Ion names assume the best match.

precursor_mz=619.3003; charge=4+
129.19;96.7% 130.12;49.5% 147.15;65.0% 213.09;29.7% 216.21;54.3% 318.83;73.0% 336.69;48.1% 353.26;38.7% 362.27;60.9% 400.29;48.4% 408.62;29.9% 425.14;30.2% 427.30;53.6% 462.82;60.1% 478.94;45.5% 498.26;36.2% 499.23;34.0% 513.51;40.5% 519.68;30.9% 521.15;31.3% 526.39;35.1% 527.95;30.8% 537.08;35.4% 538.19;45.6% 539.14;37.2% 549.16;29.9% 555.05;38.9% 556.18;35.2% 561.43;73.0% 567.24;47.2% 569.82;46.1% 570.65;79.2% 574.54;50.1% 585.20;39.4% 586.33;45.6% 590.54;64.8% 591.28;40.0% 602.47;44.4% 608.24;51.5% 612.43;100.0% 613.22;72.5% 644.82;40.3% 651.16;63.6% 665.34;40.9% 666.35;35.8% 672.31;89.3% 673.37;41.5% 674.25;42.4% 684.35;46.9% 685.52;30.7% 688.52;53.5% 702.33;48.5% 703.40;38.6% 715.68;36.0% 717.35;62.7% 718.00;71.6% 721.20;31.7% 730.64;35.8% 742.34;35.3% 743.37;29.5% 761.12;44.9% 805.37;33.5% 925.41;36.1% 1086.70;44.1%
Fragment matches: y1+ = 147.15; y6+ = 672.31; y10+ = 1086.70; y11++ = 612.43; y11+++ = 408.62; y13++ = 717.35; y14++ = 761.12; b10++ = 569.82; b2-H2O+ = 213.09; y6+ M+1 = 673.37
Likeliest peptide: ETERS(ph)PSSSPIHNATKPEEAVK
P(correct): 50%
Other contenders: ETERSPSSS(ph)PIHNATKPEEAVK (20%); ETERSPS(ph)SSPIHNATKPEEAVK (10%); ETERSPSS(ph)SPIHNATKPEEAVK (10%)
The peaks do not settle the modification site.
Protein match: General negative regulator of transcription subunit 3 (NOT3, P06102)
Residues: 318-339
Taxon: Saccharomyces cerevisiae
Precursor neutral mass: 2473.172 Da

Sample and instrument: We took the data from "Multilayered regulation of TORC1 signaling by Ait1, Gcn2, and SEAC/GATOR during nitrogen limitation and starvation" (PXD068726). The sample comes from Saccharomyces cerevisiae. Proteins reduced/alkylated (TCEP, iodoacetamide), digested with LysC then trypsin, C18 desalted, phosphopeptides enriched with Ti(IV)-IMAC (flow-through kept for total protein); label-free LC-MS/MS on Orbitrap Fusion Lumos. Proteins were proteolysed with trypsin. Analysis was carried out on Orbitrap Fusion Lumos. Fragments were measured at unit resolution, so match them within 0.5 m/z.